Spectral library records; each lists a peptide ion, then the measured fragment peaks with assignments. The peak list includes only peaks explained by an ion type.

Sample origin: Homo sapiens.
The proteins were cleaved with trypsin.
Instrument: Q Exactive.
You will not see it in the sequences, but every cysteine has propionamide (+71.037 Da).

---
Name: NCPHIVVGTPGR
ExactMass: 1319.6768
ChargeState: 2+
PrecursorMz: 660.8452
MZ: [70.066, 72.081, 86.097, 110.071, 175.119, 258.144, 261.101, 289.096, 357.213, 468.274, 487.264, 516.800, 523.207, 586.330, 685.397, 798.481]
int: [263, 292, 999, 319, 336, 314, 193, 154, 112, 157, 502, 306, 75, 158, 332, 184]
label: ["Imm-P", "Imm-V", "Imm-L/I", "Imm-H", "y_1", "int. VGT", "a_2", "b_2", "int. VVGT", "y_9^2", "y_5", "y_10^2", "b_4", "y_6", "y_7", "y_8"]
P(correct): 99%

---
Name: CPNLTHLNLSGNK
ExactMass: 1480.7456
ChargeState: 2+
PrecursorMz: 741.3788
MZ: [70.065, 84.081, 86.097, 87.055, 110.071, 129.102, 130.086, 147.058, 147.112, 200.139, 201.123, 212.102, 215.137, 228.133, 244.107, 244.133, 251.151, 261.155, 272.104, 308.160, 318.176, 325.186, 386.148, 405.208, 471.237, 499.233, 632.332, 745.419, 882.474, 983.517, 1289.695, 1307.706]
int: [225, 248, 999, 55, 101, 588, 120, 191, 234, 43, 116, 76, 42, 46, 48, 41, 40, 106, 93, 79, 115, 42, 208, 153, 46, 55, 83, 52, 64, 59, 48, 227]
label: ["Imm-P", "Imm-K-NH3", "Imm-L/I", "Imm-N", "Imm-H", "y_1-H2O", "y_1-NH3", "a_1", "y_1", "int. NL-CO", "int. LS", "int. PN", "int. LT", "int. NL", "a_2", "y_2-NH3", "int. HL", "y_2", "b_2", "y_6-NH3^2", "y_3", "int. PNL", "b_3", "y_4", "a_4", "b_4", "y_6", "y_7", "y_8", "y_9", "y_12-H2O", "y_12"]
P(correct): 99%

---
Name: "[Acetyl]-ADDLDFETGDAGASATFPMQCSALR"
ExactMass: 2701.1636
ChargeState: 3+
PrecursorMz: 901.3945
MZ: [70.065, 74.060, 86.060, 86.097, 88.039, 101.071, 114.055, 120.081, 173.092, 175.118, 201.123, 203.066, 229.081, 229.117, 231.060, 235.107, 244.091, 263.102, 274.102, 277.117, 288.202, 316.113, 344.108, 344.145, 359.239, 429.197, 446.269, 457.191, 459.170, 572.217, 620.318, 748.370, 976.468, 1123.534]
int: [316, 53, 94, 999, 65, 47, 221, 450, 48, 166, 81, 137, 286, 83, 486, 181, 41, 48, 66, 51, 173, 117, 876, 167, 38, 206, 69, 372, 299, 188, 95, 56, 602, 110]
label: ["Imm-P", "Imm-T", "a_1", "Imm-L/I", "Imm-D", "Imm-Q", "b_1", "Imm-F", "int. AT", "y_1", "int. DL-CO", "int. DD-CO", "b_2", "int. DL", "int. DD", "int. DF-CO", "int. GDA", "int. DF", "int. TGD", "int. FE", "y_2", "a_3", "b_3", "int. DDL", "y_3", "a_4", "y_4", "b_4", "int. DDLD", "b_5", "y_5", "y_6", "y_8", "y_9"]
P(correct): 99%

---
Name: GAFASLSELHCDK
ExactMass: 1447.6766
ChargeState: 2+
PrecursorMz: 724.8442
MZ: [84.081, 86.097, 101.071, 110.071, 120.081, 129.066, 129.102, 130.086, 147.112, 159.076, 173.128, 191.117, 201.123, 219.112, 262.139, 276.133, 288.132, 306.144, 312.109, 319.176, 347.170, 406.208, 416.190, 434.201, 436.184, 467.223, 508.245, 529.274, 573.242, 686.327, 815.372, 902.402, 1015.482, 1084.509, 1102.509, 1155.534, 1173.547, 1302.609, 1320.621, 1448.681]
int: [32, 119, 57, 59, 999, 43, 46, 24, 57, 16, 36, 68, 23, 81, 33, 412, 23, 41, 14, 42, 57, 18, 39, 39, 152, 12, 22, 13, 110, 19, 23, 141, 14, 29, 105, 18, 101, 13, 57, 48]
label: ["Imm-K-NH3", "Imm-L/I", "a_2", "Imm-H", "Imm-F", "b_2", "y_1-H2O", "y_1-NH3", "y_1", "int. AS", "int. SL-CO", "int. AF-CO", "int. SL", "int. AF", "y_2", "b_3", "int. FAS-H2O", "int. FAS", "int. HC", "a_4", "b_4", "a_5", "b_5-H2O", "b_5", "y_3", "int. SELH", "y_8^2", "b_6-H2O", "y_4", "y_5", "y_6", "y_7", "y_8", "y_9-H2O", "y_9", "y_10-H2O", "y_10", "y_11-H2O", "y_11", "parent"]
P(correct): 99%